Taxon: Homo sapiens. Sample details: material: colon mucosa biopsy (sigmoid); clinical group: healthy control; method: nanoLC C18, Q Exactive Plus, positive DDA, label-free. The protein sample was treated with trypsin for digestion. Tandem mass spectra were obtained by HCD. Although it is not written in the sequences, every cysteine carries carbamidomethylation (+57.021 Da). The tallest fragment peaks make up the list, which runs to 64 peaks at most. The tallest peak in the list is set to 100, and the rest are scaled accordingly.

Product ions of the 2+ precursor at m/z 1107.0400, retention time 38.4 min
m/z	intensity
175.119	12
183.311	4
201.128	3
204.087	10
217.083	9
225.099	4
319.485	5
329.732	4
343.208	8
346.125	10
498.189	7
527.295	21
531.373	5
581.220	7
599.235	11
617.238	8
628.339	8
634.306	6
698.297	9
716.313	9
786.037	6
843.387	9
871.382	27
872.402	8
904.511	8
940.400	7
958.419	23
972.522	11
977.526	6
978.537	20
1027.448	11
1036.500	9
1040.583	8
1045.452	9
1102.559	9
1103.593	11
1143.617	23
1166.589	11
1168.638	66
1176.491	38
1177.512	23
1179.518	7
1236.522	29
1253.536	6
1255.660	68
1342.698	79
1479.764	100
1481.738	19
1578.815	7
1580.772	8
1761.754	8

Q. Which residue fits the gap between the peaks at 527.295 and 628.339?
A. The gap comes to 101.044. The residue that fits is threonine (T), residue mass 101.048.

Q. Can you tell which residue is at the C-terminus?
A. Arginine, symbol R.

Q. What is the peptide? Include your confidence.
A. SEESTTVHSSPVATATTPSPAR (very strong, 99%)

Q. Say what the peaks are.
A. 175.12: y1; 343.21: y3; 527.30: y5; 628.34: y6; 972.52: y10; 1168.64: y12; 1255.66: y13; 1342.70: y14; 1479.76: y15; 1578.82: y16; 217.08: b2; 346.13: b3; 871.38: b8; 958.42: b9; 1045.45: b10; 617.24: b6-H2O; 716.31: b7-H2O; 940.40: b9-H2O; 1027.45: b10-H2O; 843.39: a8; 225.10: internal HS

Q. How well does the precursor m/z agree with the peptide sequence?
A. Error +2.1 ppm vs. calculated m/z 1107.0377.